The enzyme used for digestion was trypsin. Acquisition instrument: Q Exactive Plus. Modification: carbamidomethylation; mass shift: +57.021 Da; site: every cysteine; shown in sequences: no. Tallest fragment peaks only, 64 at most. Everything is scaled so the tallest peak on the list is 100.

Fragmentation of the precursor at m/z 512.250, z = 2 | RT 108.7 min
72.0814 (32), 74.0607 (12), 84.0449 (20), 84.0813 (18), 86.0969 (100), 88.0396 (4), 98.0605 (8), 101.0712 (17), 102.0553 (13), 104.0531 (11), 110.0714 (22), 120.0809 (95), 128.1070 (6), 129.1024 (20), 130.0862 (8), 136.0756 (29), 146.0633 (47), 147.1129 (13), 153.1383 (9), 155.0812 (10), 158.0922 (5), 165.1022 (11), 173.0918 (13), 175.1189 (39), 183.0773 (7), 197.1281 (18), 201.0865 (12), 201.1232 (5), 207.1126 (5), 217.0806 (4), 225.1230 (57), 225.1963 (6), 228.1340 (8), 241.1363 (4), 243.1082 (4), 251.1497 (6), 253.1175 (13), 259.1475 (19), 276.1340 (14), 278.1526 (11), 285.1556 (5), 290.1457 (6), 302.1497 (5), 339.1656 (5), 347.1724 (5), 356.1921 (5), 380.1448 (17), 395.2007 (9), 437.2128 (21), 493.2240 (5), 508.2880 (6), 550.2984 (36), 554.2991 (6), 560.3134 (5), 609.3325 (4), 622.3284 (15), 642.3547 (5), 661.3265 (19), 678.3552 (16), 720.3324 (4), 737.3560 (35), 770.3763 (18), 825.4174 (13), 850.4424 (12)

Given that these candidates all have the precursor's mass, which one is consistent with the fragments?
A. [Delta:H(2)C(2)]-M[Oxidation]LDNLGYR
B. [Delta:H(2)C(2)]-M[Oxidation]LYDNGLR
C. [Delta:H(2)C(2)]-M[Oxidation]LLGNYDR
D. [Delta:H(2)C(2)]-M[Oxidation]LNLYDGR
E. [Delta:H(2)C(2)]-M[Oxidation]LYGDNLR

Select A ([Delta:H(2)C(2)]-M[Oxidation]LDNLGYR).

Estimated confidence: 90%
Labelled peaks:
ion	m/z
imm(L/I)	86.10
imm(D)	88.04
imm(M)	104.05
imm(Y)	136.08
a1	146.06
y1-NH3	158.09
y1	175.12
a2	259.15
internal NLG	285.16
y3	395.20
y4	508.29
y5	622.33
y6-NH3	720.33
y6	737.36
y7	850.44